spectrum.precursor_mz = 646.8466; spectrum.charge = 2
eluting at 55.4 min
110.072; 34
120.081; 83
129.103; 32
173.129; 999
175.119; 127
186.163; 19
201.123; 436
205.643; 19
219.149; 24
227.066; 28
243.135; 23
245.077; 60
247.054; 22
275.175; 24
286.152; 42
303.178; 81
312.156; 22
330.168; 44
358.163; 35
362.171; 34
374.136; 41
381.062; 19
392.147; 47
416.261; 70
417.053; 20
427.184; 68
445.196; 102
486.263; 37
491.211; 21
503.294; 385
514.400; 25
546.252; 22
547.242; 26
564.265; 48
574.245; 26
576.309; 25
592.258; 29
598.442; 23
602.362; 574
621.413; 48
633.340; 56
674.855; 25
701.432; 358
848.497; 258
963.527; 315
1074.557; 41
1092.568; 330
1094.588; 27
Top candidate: SLEDFVVSLQR, probability 99%
Modified residues: none
Formula: C57H93N15O19
Calculated mass: 1291.6772 Da
Share of listed intensity explained: 91%
Bonds covered: 9 of 10
Source protein: Plasma membrane ATPase (BJF96_g5017, A0A2J8C3N6)
Residues: 906-916
Species: Verticillium dahliae
Precursor neutral mass: 1291.679 Da
Residues the ladder does not order: S1-L2
Ion assignments: {"a2": 173.129, "y5": 602.362, "b2": 201.123, "y4": 503.294, "y6": 701.432, "y9": 1092.568, "y8": 963.527, "y7": 848.497, "y1": 175.119, "b4": 445.196, "F immonium": 120.081, "y2": 303.178, "y3": 416.261, "b4-H2O": 427.184, "internal ED": 245.077, "a5": 564.265, "internal EDF": 392.147, "b3": 330.168, "y2-NH3": 286.152, "y9-H2O": 1074.557, "internal EDF-H2O": 374.136, "y4-NH3": 486.263, "internal LED": 358.163, "internal DFV": 362.171, "b5": 592.258, "internal ED-H2O": 227.066, "b5-H2O": 574.245, "internal LE": 243.135, "b3-H2O": 312.156, "internal EDFV": 491.211}

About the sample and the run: The proteins underwent trypsin digestion. Run on Q Exactive, fragmented with HCD.